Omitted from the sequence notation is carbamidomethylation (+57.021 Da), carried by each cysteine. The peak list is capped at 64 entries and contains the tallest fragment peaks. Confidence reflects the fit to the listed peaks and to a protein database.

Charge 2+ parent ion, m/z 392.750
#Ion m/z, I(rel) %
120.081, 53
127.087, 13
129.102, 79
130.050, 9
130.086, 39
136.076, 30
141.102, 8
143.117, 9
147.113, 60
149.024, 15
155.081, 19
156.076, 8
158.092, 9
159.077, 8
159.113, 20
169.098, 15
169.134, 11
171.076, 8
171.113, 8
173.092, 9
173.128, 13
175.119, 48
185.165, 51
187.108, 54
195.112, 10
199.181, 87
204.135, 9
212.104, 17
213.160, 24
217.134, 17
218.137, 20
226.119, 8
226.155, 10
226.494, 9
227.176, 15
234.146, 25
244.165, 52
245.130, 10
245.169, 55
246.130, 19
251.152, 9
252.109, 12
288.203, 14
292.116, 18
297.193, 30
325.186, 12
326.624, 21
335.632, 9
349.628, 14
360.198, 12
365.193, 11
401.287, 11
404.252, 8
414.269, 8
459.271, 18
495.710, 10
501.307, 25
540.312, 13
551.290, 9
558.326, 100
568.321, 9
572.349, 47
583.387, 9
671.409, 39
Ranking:
* ILGPGLSK, probability 0.99
PTMs: none | Elemental formula: C36H65N9O10 | Bonds covered: 6 of 7 | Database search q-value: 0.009 | Measured neutral mass: 783.485 Da
Assigned peaks:
129.102 → y1-H2O
130.086 → y1-NH3
147.113 → y1
199.181 → a2
212.104 → internal GPG
227.176 → b2
234.146 → y2
251.152 → y5^2
325.186 → internal LGPG
404.252 → y4
501.307 → y5
540.312 → y6-H2O
558.326 → y6
671.409 → y7

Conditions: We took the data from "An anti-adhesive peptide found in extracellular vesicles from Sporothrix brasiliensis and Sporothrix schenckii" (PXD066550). Species: Sporothrix sp. The proteins had been digested by trypsin. Acquired on Orbitrap Exploris 480 with HCD.